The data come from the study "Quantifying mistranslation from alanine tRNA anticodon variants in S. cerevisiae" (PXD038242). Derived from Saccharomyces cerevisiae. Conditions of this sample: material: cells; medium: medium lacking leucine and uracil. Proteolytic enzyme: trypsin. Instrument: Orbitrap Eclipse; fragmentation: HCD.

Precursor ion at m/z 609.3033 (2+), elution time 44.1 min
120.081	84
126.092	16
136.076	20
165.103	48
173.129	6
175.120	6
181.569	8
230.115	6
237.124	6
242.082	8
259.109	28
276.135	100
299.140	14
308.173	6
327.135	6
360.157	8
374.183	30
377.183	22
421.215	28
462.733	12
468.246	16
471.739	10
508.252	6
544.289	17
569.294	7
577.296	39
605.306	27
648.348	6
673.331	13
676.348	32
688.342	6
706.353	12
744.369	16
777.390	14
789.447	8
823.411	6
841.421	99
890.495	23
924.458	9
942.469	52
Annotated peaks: 237.124 -> y2; 374.183 -> y3; 544.289 -> y4; 673.331 -> y5; 744.369 -> y6; 841.421 -> y7; 421.215 -> y7^2; 942.469 -> y8; 471.739 -> y8^2; 276.135 -> b2; 377.183 -> b3; 823.411 -> y7-18; 924.458 -> y8-18; 462.733 -> y8-18^2; 259.109 -> b2-17; 360.157 -> b3-17; 230.115 -> internal QT; 308.173 -> internal K[+42.0106]H; 468.246 -> internal PAEK[+42.0106]; 508.252 -> internal AEK[+42.0106]H; 605.306 -> internal PAEK[+42.0106]H; 676.348 -> internal PAEK[+42.0106]HA; 120.081 -> immonium F; 126.092 -> immonium K(ac)-17
Candidates:
1. FQTPAEK[+42.0106]HAF 99%
Mods: acetylation on K7
Molecular formula: C57H80N14O16
Cleavages seen: 7 of 9
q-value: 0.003
Protein's organism: Saccharomyces cerevisiae
Observed mass: 1216.592 Da
Stretches of unproven order: F1-Q2, A9-F10